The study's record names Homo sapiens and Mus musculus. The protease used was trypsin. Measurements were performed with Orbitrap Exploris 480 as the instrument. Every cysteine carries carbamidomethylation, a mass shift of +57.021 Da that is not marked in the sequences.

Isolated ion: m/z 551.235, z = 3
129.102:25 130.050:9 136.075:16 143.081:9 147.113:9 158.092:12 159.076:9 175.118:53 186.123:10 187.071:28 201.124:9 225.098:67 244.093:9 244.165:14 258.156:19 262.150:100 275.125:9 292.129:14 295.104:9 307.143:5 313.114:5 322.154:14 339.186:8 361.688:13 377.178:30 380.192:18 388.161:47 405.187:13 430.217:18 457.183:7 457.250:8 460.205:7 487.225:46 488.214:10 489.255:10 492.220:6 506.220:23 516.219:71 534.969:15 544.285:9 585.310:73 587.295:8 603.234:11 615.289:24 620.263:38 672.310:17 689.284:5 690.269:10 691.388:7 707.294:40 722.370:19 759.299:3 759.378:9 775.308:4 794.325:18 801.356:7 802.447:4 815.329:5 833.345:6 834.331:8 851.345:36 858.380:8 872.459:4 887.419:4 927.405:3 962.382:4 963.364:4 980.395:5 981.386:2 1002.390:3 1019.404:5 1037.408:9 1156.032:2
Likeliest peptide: SHYQVGEGSSNEDSR
ID confidence: secure
Mods: none
Calculated mass: 1650.6870 Da
Share of listed intensity explained: 61%
Cleavages seen: 13 of 14
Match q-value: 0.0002
Protein: CASP8-associated protein 2 (CASP8AP2, Q9UKL3)
Location: 230-244
Precursor neutral mass: 1650.683 Da
Stretches of unproven order: S1-H2
Interpreted peaks: 262.150 [y2], 516.219 [b4], 225.098 [b2], 175.118 [y1], 388.161 [b3], 707.294 [y6], 620.263 [y5], 851.345 [y8], 377.178 [y3], 187.071 [int(GE)], 615.289 [b5], 506.220 [y4], 794.325 [y7], 672.310 [b6], 136.075 [imm(Y)], 292.129 [int(YQ)], 158.092 [y1-NH3], 603.234 [y5-NH3], 690.269 [y6-NH3], 488.214 [y4-H2O], 1037.408 [y10], 244.093 [int(NE)], 159.076 [int(GE-CO)], 858.380 [b8], 587.295 [a5], 801.356 [b7], 833.345 [y8-H2O], 1019.404 [y10-H2O], 980.395 [y9], 689.284 [y6-H2O], 962.382 [y9-H2O], 963.364 [y9-NH3]